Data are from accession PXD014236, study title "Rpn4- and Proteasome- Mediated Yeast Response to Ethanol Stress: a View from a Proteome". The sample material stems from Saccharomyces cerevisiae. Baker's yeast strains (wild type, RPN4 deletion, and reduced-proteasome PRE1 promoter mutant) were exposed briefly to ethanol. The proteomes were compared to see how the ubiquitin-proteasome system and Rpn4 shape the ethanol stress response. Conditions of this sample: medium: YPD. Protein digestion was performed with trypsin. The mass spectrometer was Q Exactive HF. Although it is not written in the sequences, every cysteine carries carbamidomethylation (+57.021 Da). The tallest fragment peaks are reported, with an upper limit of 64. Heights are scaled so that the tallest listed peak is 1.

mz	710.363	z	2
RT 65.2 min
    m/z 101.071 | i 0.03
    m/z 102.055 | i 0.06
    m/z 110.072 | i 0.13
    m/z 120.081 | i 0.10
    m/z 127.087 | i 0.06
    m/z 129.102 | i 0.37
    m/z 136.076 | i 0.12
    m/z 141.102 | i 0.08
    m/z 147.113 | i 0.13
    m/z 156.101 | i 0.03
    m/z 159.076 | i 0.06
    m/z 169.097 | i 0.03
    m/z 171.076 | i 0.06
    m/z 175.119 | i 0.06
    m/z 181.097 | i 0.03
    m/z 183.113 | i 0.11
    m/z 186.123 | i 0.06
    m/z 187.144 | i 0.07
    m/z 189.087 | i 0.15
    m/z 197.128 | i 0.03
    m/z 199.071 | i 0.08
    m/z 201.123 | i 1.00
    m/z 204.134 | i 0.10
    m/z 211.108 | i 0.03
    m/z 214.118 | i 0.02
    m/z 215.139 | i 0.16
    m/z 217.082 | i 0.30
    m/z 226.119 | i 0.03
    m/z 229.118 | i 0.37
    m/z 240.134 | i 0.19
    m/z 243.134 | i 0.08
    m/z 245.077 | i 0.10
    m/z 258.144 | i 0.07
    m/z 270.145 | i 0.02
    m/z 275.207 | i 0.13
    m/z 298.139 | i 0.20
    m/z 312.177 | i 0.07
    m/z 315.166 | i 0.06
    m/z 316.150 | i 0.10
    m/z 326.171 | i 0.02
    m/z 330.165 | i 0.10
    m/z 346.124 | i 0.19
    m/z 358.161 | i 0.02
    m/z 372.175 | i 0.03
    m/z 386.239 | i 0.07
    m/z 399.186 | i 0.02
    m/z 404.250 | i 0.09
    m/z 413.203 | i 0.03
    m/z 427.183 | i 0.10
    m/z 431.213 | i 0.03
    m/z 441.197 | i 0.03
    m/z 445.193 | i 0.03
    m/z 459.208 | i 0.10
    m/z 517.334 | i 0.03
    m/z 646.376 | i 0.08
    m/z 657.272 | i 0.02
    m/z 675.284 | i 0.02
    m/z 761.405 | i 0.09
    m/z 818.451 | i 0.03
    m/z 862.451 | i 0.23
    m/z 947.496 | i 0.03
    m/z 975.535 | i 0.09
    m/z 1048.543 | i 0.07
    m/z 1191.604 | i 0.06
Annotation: 147.11: y1 +K, 275.21: y2 +K, 404.25: y3 +E, 517.33: y4 +I, 646.38: y5 +E, 761.41: y6 +D, 862.45: y7 +T, 975.54: y8 +I, 1191.60: y10 +SE, 229.12: b2 +DL, 316.15: b3 +S, 445.19: b4 +E, 129.10: y1-H2O, 386.24: y3-H2O, 211.11: b2-H2O, 298.14: b3-H2O, 427.18: b4-H2O, 201.12: a2, 187.14: internal-IT-CO, 189.09: internal-SE-CO, 197.13: internal-IT-H2O, 199.07: internal-SE-H2O, 215.14: internal-IT, 217.08: internal-SE, 240.13: internal-EK-H2O, 243.13: internal-EI, 245.08: internal-DE, 258.14: internal-EK, 330.17: internal-LSE, 346.12: internal-TDE, 358.16: internal-DEI, 372.18: internal-EIE, 431.21: internal-SEIT, 459.21: internal-EITD, 102.06: imm E
Peptide: DLSEITDEIEKK
Confidence: confident
Modified residues: none
Elemental formula: C60H102N14O25
Bonds covered: 10 of 11
Source protein: Outer spore wall assembly protein SHE10 (SHE10, P53075)
Precursor neutral mass: 1418.711 Da